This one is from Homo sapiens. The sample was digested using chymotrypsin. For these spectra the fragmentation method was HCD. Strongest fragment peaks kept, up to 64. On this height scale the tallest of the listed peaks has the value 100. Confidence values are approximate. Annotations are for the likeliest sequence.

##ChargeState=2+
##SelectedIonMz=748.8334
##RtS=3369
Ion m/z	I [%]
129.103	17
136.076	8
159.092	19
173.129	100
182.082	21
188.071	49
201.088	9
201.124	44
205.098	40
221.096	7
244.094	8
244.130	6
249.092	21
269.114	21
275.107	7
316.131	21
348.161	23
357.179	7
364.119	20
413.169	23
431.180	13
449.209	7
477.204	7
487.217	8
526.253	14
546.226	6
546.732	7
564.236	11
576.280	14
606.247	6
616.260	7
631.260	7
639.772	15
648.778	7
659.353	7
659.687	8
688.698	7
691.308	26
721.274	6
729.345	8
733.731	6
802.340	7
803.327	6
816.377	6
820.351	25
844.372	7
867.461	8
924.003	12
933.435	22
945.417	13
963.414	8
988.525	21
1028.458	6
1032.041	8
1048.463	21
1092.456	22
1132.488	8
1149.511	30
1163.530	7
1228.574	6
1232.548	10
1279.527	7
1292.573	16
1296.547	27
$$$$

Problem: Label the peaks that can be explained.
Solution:
- 159.092: immonium W
- 173.129: a2
- 201.124: b2
- 205.098: y1
- 221.096: internal M(+15.99)T-CO
- 244.094: internal NE
- 244.130: internal DK
- 249.092: internal M(+15.99)T
- 316.131: y2-H2O
- 348.161: b3
- 364.119: internal M(+15.99)TD
- 449.209: b4
- 477.204: internal M(+15.99)TDL
- 487.217: internal EDKN
- 546.226: b5-H2O
- 564.236: b5
- 576.280: y4
- 639.772: y10-H2O^2+
- 648.778: y10^2+
- 691.308: y5
- 802.340: y6-H2O
- 803.327: y6-NH3
- 820.351: y6
- 933.435: y7
- 1048.463: y8
- 1132.488: y9-NH3
- 1149.511: y9
- 1163.530: b10
- 1228.574: b11-CH4SO
- 1232.548: y10-CH4SO
- 1279.527: y10-NH3
- 1292.573: b11
- 1296.547: y10

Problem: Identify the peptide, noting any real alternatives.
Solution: TVM(+15.99)TDLEDKNEW
Confidence: 99%

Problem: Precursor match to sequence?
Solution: Compared with the calculated m/z (748.8323), the error amounts to +1.5 ppm.